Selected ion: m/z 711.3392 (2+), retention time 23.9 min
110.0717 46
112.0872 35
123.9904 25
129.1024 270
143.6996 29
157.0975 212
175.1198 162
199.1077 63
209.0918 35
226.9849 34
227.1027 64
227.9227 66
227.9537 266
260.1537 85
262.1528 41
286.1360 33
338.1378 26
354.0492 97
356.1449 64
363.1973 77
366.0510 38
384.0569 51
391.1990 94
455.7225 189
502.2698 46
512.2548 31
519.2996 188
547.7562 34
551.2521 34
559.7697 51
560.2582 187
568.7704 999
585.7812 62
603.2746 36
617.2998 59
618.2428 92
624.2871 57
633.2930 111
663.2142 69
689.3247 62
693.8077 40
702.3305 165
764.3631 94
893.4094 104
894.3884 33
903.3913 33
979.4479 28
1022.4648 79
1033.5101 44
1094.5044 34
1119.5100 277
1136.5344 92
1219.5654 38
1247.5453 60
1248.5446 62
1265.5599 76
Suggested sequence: GVEPEEFDRTSR
Assignment confidence: very high
Monoisotopic mass: 1420.6583 Da
Matched intensity: 76%
Bonds covered: 8 of 11
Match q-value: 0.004
Neutral mass: 1420.664 Da
Residues the ladder does not order: G1-V2, P4-E5, F7-D8
Assigned peaks: 568.7704 -> y9²⁺; 1119.5100 -> y9-NH3; 129.1024 -> a2; 157.0975 -> b2; 455.7225 -> y7²⁺; 519.2996 -> y4; 560.2582 -> y9-NH3²⁺; 702.3305 -> parent-H2O²⁺; 175.1198 -> y1; 633.2930 -> y10²⁺; 893.4094 -> y7-NH3; 764.3631 -> y6-NH3; 391.1990 -> y6²⁺; 618.2428 -> int(PEEFD); 1136.5344 -> y9; 1022.4648 -> y8-NH3; 363.1973 -> y3; 1265.5599 -> y10; 227.1027 -> int(EP); 356.1449 -> int(EPE); 199.1077 -> int(EP-CO); 1248.5446 -> y10-NH3; 1247.5453 -> b11; 617.2998 -> y5-NH3; 624.2871 -> b11²⁺; 559.7697 -> y9-H2O²⁺; 502.2698 -> y4-NH3; 262.1528 -> y2; 1219.5654 -> a11; 112.0872 -> imm R-NH3; 209.0918 -> int(EP-H2O); 286.1360 -> b3

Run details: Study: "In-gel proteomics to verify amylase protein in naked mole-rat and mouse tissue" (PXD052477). Organisms in this study: Mus musculus and Heterocephalus glaber. The study asks how naked mole-rat hearts handle glycogen under anoxia and whether amylase protein is present in naked mole-rat and mouse organs. Heart, liver and brain homogenates from both species were separated by SDS-PAGE, and bands in the expected amylase size ranges were excised and analysed by proteomics to verify amylase. Recorded for this sample: extract: in-gel tryptic digest. Protein cleavage by trypsin. Spectra from Orbitrap Exploris 480, fragmentation method HCD.